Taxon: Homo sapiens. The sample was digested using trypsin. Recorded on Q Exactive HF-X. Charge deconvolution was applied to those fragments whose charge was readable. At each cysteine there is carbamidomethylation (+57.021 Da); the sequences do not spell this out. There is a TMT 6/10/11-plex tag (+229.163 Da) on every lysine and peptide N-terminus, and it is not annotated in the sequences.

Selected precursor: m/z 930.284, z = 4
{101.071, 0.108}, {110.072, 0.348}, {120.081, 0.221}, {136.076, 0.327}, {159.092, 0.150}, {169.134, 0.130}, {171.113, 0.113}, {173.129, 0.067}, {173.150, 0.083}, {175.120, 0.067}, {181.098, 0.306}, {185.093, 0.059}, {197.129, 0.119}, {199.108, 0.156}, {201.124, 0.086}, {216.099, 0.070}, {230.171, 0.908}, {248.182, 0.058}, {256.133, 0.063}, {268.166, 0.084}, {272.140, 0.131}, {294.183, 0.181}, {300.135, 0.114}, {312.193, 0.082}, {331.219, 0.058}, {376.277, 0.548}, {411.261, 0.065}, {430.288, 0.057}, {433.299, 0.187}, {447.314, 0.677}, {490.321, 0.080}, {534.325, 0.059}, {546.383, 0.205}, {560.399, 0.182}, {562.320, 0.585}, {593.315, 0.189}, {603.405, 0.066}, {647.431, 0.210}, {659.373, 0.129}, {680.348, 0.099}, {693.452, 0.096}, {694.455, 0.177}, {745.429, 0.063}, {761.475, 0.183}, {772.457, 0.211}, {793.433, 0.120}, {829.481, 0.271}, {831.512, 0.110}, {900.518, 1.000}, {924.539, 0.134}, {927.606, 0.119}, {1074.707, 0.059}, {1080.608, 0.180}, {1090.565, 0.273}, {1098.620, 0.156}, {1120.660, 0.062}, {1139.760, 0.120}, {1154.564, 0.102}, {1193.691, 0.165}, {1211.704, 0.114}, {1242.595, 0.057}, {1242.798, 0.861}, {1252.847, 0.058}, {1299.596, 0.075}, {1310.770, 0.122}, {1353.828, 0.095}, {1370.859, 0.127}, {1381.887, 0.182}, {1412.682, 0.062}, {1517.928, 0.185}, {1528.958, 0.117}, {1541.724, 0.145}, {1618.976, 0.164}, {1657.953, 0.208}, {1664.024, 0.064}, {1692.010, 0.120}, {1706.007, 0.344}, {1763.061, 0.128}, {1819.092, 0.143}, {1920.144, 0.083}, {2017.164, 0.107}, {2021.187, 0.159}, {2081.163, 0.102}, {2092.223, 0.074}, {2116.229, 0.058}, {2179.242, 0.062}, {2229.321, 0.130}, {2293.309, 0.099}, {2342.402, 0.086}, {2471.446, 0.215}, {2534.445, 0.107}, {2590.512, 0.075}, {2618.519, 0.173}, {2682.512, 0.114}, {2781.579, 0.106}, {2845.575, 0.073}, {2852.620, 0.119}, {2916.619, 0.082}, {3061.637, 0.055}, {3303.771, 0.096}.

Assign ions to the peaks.
376.277 -> y1 | 490.321 -> y2 | 603.405 -> y3 | 1074.707 -> y5 | 1242.798 -> y7 | 1370.859 -> y8 | 1517.928 -> y9 | 1618.976 -> y10 | 1706.007 -> y11 | 1819.092 -> y12 | 1920.144 -> y13 | 2021.187 -> y14 | 2092.223 -> y15 | 562.320 -> b3 | 659.373 -> b4 | 772.457 -> b5 | 829.481 -> b6 | 900.518 -> b7 | 1098.620 -> b9 | 1211.704 -> b10 | 1310.770 -> b11 | 1353.828 -> y8-NH3 | 1080.608 -> b9-H2O | 1193.691 -> b10-H2O | 534.325 -> a3 | 268.166 -> int. PLG | 294.183 -> int. PTL-H2O | 312.193 -> int. PTL | 411.261 -> int. PTLV | 101.071 -> Imm-Q | 120.081 -> Imm-F | 230.171 -> intact tag

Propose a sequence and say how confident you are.
NAFPLGAPTLVTSQATTLSTFQPANKLNK
Probability correct: 0.99
Other possibilities: none close